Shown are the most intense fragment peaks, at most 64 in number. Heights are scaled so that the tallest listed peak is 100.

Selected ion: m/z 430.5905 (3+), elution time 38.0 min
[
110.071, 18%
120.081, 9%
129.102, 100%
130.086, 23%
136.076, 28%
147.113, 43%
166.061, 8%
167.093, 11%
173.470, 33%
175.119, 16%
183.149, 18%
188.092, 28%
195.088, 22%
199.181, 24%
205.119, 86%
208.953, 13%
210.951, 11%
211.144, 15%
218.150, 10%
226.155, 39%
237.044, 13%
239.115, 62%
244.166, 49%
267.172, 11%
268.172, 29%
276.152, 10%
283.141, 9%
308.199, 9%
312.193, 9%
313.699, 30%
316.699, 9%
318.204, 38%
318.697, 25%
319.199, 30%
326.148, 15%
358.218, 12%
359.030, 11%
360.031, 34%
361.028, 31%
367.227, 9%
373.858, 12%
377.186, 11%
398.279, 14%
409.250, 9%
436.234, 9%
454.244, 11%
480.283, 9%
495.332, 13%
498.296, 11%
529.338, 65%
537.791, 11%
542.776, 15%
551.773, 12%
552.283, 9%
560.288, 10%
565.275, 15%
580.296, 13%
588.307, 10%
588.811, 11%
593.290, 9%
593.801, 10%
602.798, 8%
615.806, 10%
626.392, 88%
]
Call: THSKPLPPLTAK
Confidence: 0.99
Error: -0.5 ppm
Intensity explained: 39%
Cleavages seen: 9 of 11
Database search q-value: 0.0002
Protein: Inner nuclear membrane protein Man1 (LEMD3, Q9Y2U8)
Protein positions: 289-300
Protein's organism: Homo sapiens
Precursor neutral mass: 1288.750 Da
Order not shown by the fragments: T1-H2, P8-L9
Marked peaks:
m/z 110.07: imm(H)
m/z 129.10: y1-H2O
m/z 130.09: y1-NH3
m/z 147.11: y1
m/z 218.15: y2
m/z 239.12: b2
m/z 276.15: b5++
m/z 308.20: internal-PLP
m/z 312.19: internal-PLT
m/z 313.70: y6++
m/z 319.20: y3
m/z 326.15: b3
m/z 409.25: internal-PPLT
m/z 436.23: b4-H2O
m/z 454.24: b4
m/z 480.28: internal-PPLTA
m/z 529.34: y5
m/z 626.39: y6

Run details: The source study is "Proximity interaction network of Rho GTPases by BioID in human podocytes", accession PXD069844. Sample origin: Homo sapiens. Sample conditions: material: immortalized podocytes, streptavidin pulldown; treatment: BioID bait Rac1; genotype: nucleotide-free mutant. The digest was prepared with trypsin. Instrument used: Orbitrap Fusion.